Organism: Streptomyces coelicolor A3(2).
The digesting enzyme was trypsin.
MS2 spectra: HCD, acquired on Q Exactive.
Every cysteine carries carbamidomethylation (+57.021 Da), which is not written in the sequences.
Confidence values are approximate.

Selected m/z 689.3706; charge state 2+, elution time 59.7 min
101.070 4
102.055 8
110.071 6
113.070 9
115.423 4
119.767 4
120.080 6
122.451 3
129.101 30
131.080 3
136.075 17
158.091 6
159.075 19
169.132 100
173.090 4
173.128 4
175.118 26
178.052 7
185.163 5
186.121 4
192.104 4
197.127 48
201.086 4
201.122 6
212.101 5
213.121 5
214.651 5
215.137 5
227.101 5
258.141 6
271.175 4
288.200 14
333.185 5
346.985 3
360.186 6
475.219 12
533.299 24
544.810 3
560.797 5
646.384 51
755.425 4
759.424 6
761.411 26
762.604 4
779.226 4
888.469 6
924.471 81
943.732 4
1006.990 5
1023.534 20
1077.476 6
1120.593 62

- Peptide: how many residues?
  13 residues long.

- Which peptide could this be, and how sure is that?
  TGVPVYDISLSAR [0.99]

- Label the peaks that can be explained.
  - a2, 131.080
- Imm-Y, 136.075
- y1-NH3, 158.091
- b2, 159.075
- int. VP-CO, 169.132
- int. IS-CO, 173.128
- y1, 175.118
- int. VP, 197.127
- int. IS, 201.122
- b3, 258.141
- y3, 333.185
- int. PVY, 360.186
- int. PVYD, 475.219
- y5, 533.299
- y10²⁺, 560.797
- y6, 646.384
- y7, 761.411
- y8, 924.471
- y9, 1023.534
- y10, 1120.593

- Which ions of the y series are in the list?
  y1, y3, y5, y6, y7, y8, y9 and y10.